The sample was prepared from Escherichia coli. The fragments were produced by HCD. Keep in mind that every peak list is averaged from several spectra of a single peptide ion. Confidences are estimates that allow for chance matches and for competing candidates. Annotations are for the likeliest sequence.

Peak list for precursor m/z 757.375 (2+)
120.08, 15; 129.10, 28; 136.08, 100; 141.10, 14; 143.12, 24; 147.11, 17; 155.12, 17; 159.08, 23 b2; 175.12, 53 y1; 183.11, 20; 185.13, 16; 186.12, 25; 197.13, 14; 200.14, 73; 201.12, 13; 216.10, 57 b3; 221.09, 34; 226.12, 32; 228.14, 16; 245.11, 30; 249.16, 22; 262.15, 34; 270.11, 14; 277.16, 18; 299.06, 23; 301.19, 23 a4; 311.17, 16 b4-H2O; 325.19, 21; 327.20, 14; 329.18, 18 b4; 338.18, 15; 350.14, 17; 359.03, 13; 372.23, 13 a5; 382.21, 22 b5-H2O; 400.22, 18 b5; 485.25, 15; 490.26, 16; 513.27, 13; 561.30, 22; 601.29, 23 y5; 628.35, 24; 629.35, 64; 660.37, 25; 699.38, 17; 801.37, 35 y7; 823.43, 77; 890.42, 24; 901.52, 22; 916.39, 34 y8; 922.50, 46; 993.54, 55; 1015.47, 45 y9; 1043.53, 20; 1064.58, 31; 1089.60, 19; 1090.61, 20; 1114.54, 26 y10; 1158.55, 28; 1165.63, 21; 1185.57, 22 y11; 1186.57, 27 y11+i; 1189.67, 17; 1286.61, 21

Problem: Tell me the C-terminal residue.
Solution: R (arginine).

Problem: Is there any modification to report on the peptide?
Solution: No.

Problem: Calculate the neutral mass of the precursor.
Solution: The expression (m/z − 1.00728) × 2 evaluates to 1512.735 Da.

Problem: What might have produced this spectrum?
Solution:
1. SAGLAVVDAEGHMTR | 99%

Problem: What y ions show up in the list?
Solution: y1, y5, y7, y8, y9, y10 and y11.

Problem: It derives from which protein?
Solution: Glutamine--fructose-6-phosphate aminotransferase [isomerizing] (glmS, P17169), residues 31 to 45.

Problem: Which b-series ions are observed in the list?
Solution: b2, b3, b4 and b5.